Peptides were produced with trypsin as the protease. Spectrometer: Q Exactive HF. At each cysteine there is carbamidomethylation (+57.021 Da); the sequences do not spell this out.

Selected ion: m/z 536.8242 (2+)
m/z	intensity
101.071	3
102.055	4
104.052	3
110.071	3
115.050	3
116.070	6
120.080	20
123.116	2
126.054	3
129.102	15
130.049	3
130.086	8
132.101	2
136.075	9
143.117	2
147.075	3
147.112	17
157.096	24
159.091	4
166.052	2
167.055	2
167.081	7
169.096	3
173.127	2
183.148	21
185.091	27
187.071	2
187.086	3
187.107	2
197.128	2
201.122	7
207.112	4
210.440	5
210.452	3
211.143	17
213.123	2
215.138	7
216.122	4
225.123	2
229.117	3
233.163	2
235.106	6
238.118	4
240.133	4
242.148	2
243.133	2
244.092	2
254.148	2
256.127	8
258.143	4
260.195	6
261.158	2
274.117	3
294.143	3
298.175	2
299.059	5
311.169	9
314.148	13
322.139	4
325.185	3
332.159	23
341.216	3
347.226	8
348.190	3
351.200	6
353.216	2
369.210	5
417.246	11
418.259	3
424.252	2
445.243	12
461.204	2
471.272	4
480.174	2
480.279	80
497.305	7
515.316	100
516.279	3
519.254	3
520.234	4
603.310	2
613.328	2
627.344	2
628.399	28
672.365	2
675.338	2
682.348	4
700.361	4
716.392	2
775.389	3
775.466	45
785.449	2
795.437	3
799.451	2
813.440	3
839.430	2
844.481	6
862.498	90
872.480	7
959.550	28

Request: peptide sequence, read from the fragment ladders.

The uncharged mass of the precursor at m/z 536.8242 (2+) is 1071.634 Da.

y series, read from the C-terminus, beginning at water plus a proton (19.018):
y1 147.112: +128.094 = K
y2 260.195: +113.083 = L/I
y3 347.226: +87.031 = S
y4 418.259: +71.033 = A
y5 515.316: +97.057 = P
y6 628.399: +113.083 = L/I
y7 775.466: +147.067 = F
y8 862.498: +87.032 = S
y9 959.550: +97.052 = P
Between the last y ion and the whole peptide (MH+): 113.09 = L/I

b ions in order from the N-terminus, measured from a proton (1.007):
b2 211.143: +210.136 = a gap, perhaps L/I + P
b3 298.175: +87.032 = S
b4 445.243: +147.068 = F
b? 813.440: +368.197 = residues left unassigned
Delta mass, final b ion to full peptide (MH+ minus water): 241.19 = a gap, perhaps K + L/I

Matched to IPSFLPASLK, 1071.633 Da calc. The mass differences alone cannot distinguish L from I.

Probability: 0.99
Assigned peaks: 515.316 y5 | 862.498 y8 | 480.279 y9(2+) | 775.466 y7 | 959.550 y9 | 628.399 y6 | 185.091 internal PS | 157.096 internal PS-CO | 332.159 internal PSF | 183.148 a2 | 120.080 immonium F | 211.143 b2 | 147.112 y1 | 129.102 y1-H2O | 314.148 internal PSF-H2O | 445.243 b4 | 417.246 a4 | 347.226 y3 | 256.127 internal PAS | 130.086 y1-NH3 | 497.305 y5-H2O | 201.122 internal SL | 167.081 internal PS-H2O | 260.195 y2 | 844.481 y8-H2O | 235.106 internal SF | 369.210 internal LPAS | 238.118 internal PAS-H2O | 207.112 internal SF-CO | 471.272 y9-H2O(2+) | 813.440 b8 | 169.096 internal PA | 795.437 b8-H2O | 348.190 internal SFL | 418.259 y4 | 233.163 internal FL-CO | 173.127 internal SL-CO | 298.175 b3 | 261.158 internal FL | 613.328 internal PSFLPA | 785.449 a8